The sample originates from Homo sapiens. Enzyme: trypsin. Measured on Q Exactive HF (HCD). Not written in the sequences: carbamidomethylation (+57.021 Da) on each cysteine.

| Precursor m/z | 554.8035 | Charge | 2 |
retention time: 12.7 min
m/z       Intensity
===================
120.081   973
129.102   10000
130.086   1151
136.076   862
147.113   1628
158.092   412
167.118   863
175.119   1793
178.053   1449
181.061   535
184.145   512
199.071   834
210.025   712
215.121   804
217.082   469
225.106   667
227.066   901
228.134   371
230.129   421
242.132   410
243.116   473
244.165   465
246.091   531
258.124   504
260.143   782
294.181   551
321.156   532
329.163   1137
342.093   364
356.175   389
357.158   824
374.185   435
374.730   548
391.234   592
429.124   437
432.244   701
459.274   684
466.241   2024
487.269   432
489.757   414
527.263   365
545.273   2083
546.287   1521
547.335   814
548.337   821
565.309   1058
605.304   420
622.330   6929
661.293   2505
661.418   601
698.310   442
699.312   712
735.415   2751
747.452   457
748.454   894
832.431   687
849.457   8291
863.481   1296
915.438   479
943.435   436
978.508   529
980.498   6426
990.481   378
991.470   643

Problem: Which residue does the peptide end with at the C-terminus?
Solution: Arginine [R].

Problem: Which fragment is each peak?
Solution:
y(1)	175.119
y(4)	466.241
y(5)	565.309
y(6)	622.330
y(7)	735.415
y(8)	849.457
y(9)	980.498
b(2)	260.143
b(3)	374.185
b(4)	487.269
y(1)-NH3	158.092
y(2)-NH3	321.156
y(6)-NH3	605.304
y(8)-NH3	832.431
b(2)-H2O	242.132
b(2)-NH3	243.116
b(3)-H2O	356.175
b(3)-NH3	357.158
b(5)-NH3	527.263
a(4)	459.274
parent-NH3²⁺	546.287
NL internal	228.134
MN internal	246.091
imm Y	136.076

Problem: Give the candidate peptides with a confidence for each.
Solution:
1. KMNLGVGAYR: 99%

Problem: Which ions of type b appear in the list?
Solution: b2, b3 and b4.

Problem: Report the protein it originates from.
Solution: Aspartate aminotransferase, mitochondrial (GOT2, P00505), residues 59 to 68.

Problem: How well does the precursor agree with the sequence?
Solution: Since the calculated m/z is 554.8002, the error works out to +5.9 ppm.

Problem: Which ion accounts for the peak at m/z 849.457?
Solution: The peak at m/z 849.457 is assigned to y(8), which represents the last 8 residues (NLGVGAYR), charge 1+.